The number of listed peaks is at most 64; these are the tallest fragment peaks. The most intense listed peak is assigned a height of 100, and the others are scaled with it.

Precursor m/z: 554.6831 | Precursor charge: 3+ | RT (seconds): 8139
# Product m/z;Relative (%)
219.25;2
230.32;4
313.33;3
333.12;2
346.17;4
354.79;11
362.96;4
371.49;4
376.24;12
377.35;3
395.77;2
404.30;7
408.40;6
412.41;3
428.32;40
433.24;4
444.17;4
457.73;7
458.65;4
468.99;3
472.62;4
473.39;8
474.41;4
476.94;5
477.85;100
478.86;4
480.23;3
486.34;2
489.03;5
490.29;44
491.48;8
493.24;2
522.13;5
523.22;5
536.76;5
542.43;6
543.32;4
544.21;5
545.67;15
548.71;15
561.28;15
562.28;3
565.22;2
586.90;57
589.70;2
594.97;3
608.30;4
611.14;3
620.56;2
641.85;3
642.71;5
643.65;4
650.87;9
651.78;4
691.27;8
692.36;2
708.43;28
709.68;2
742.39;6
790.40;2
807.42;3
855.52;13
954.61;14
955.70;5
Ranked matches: {"[TMT6plex]-LAGASLLVFANK[TMT6plex]": 0.99}
Mods: a TMT 6/10/11-plex tag on the N-terminus and a TMT 6/10/11-plex tag on K12
Elemental formula: C72[13C]8H134N16[15N]2O19
Calculated mass: 1661.0282 Da
Precursor error: -0.4 ppm
Share of listed intensity explained: 66%
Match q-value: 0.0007
From protein: Hydroxylamine reductase (PAPYR_368, A0ABQ8UW65)
Residues: 753-764
Protein's organism: Paratrimastix pyriformis
Neutral mass: 1661.027 Da
Order not fixed by the main ion series: L1-L6
Fragment ions: 376.24 y_1, 490.29 y_2, 561.28 y_3, 708.43 y_4, 354.79 y_4(2+), 807.42 y_5, 742.39 b_6, 855.52 b_7, 428.32 b_7(2+), 954.61 b_8, 477.85 b_8(2+), 586.90 b_10(2+), 790.40 y_5-NH3, 548.71 parent-H2O(3+), 377.35 y_1 isotope, 491.48 y_2 isotope, 562.28 y_3 isotope, 955.70 b_8 isotope

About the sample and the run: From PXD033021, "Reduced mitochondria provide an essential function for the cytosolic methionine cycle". The sample was taken from Paratrimastix pyriformis. The sample: material: cells; tmt channels: differential centrifugation subcellular fractions (LOPIT). The proteins had been digested by trypsin. Spectra were recorded on Orbitrap Fusion using CID fragmentation. The fragment scans are low resolution (about ±0.5 m/z).